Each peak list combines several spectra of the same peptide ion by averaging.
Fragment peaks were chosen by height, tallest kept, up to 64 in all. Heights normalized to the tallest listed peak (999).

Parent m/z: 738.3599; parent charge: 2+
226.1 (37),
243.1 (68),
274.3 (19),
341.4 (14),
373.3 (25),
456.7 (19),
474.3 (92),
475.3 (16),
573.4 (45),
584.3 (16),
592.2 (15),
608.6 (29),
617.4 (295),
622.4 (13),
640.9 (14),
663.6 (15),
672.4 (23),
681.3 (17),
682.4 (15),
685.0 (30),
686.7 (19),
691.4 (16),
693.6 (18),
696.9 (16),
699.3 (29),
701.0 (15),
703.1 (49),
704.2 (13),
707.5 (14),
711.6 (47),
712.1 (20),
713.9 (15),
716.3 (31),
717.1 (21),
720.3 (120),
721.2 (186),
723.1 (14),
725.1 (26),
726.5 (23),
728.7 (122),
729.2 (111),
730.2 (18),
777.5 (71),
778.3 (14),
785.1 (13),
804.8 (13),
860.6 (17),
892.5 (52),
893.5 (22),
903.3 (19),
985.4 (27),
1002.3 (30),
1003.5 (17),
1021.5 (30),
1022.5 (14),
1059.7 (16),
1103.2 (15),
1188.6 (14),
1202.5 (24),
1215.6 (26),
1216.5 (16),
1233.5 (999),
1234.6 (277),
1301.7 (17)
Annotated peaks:
| m/z | ion |
|---|---|
| 373.3 | y3 +VVR |
| 474.3 | y4 +T |
| 573.4 | y5 +V |
| 720.3 | y6 +F |
| 777.5 | y7 +G |
| 892.5 | y8 +D |
| 1021.5 | y9 +E |
| 1233.5 | y11 +PD |
| 617.4 | y11 2+ |
| 243.1 | b2 +NQ |
| 699.3 | b6 |
| 1002.3 | b9 +GFV |
| 1202.5 | b11 +TV |
| 1215.6 | y11-H2O |
| 672.4 | y12-H2O 2+ |
| 226.1 | b2-NH3 |
| 985.4 | b9-NH3 |
| 729.2 | p-H2O 2+ |
| 475.3 | y4 isotope |
| 893.5 | y8 isotope |
| 1022.5 | y9 isotope |
| 1216.5 | y11-H2O isotope |
| 1234.6 | y11 isotope |
Rank 1: NQPDEDGFVTVVR
Reliability: secure, 99%
Modified residues: none | Calculated mass: 1474.7052 Da | Share of listed intensity explained: 70% | Cleavages seen: 9 of 12 | Organism: Schizosaccharomyces pombe | Order not fixed by the main ion series: N1-Q2, P3-D4, V12-R13

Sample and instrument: The specimen is from Schizosaccharomyces pombe. The data were collected using CID fragmentation. Fragments were measured at unit resolution, so match them within 0.5 m/z.